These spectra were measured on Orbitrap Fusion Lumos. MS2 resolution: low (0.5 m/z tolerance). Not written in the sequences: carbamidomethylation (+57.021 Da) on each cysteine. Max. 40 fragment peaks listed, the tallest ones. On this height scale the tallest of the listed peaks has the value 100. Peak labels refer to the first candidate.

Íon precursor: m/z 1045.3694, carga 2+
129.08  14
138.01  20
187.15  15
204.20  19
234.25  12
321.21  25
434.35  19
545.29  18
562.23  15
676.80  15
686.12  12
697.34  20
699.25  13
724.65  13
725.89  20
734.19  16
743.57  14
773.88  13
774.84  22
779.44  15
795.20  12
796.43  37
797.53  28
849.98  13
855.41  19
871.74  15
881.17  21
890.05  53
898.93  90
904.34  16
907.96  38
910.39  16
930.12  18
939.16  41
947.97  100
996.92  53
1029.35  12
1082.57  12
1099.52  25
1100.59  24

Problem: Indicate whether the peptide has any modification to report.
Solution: Yes, specifically phosphorylation on S6, phosphorylation on S8 and phosphorylation on S11.

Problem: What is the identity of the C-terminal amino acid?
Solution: Lysine (K).

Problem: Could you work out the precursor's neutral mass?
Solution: 2088.724 Da, the result of (m/z minus 1.00728) times 2.

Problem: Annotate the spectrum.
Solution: y2 = 234.25 | y3 = 321.21 | y4 = 434.35 | y5 = 562.23 | y6 = 699.25 | y7 = 796.43 | y15++ = 881.17 | y1-H2O = 129.08 | y5-NH3 = 545.29 | y7-NH3 = 779.44 | y9-H2O = 1082.57 | y10-H3PO4 = 1099.52 | y17-H3PO4++ = 939.16 | b8-H3PO4 = 795.20 | b10-H3PO4 = 1029.35 | a2 = 187.15

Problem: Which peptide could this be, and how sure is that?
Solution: DVDDGS(+79.97)GS(+79.97)PHS(+79.97)PHQLSSK, firm